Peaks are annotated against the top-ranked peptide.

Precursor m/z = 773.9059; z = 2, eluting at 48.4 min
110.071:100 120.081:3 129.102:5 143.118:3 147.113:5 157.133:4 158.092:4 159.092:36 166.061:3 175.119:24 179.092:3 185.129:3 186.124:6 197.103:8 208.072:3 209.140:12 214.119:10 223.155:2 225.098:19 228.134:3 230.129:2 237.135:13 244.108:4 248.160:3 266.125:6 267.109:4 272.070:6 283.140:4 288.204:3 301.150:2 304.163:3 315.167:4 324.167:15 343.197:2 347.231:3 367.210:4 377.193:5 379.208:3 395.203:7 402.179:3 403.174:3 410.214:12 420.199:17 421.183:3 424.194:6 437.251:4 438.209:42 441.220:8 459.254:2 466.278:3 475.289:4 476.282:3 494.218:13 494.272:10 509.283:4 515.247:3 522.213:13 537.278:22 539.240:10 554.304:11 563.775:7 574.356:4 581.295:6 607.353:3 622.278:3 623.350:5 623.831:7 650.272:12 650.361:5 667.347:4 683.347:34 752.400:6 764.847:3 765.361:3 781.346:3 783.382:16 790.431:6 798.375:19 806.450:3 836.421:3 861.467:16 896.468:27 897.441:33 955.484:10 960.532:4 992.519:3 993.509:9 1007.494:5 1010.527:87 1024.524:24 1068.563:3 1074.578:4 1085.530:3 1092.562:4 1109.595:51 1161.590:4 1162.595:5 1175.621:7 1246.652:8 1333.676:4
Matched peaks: [(175.119, "y1 +R"), (304.163, "y2 +E"), (441.220, "y3 +H"), (554.304, "y4 +I"), (683.347, "y5 +E"), (798.375, "y6 +D"), (897.441, "y7 +V"), (1010.527, "y8 +I"), (1109.595, "y9 +V"), (1246.652, "y10 +H"), (623.831, "y10++"), (1333.676, "y11 +S"), (667.347, "y11++"), (214.119, "b2 +[Carbamyl]-GI"), (301.150, "b3 +S"), (438.209, "b4 +H"), (537.278, "b5 +V"), (650.361, "b6 +I"), (158.092, "y1-NH3"), (424.194, "y3-NH3"), (781.346, "y6-NH3"), (992.519, "y8-H2O"), (1092.562, "y9-NH3"), (283.140, "b3-H2O"), (420.199, "b4-H2O"), (186.124, "a2"), (410.214, "a4"), (509.283, "a5"), (197.103, "internal SH-CO"), (209.140, "internal HV-CO"), (225.098, "internal SH"), (237.135, "internal HV"), (267.109, "internal HE"), (324.167, "internal SHV"), (437.251, "internal ISHV"), (110.071, "Imm-H")]
Likeliest peptide: [Carbamyl]-GISHVIVDEIHER - high
Mods: carbamylation on the N-terminus | Elemental formula: C66H107N21O22 | Theoretical neutral mass: 1545.7900 Da | Source protein: ATP-dependent RNA helicase A (DHX9, Q08211) | Position in protein: 504-516 | Organism: Homo sapiens | Precursor neutral mass: 1545.797 Da | Order not fixed by the main ion series: G1-I2

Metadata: The sample material stems from Homo sapiens. Sample conditions: clinical group: histologically normal; time: adult; material: esophagus; extract: basic reversed-phase peptide fractionation; method: basic reversed-phase fractionation, LTQ Orbitrap Velos; fraction: 14. The sample was digested using trypsin. The experiment used HCD for fragmentation.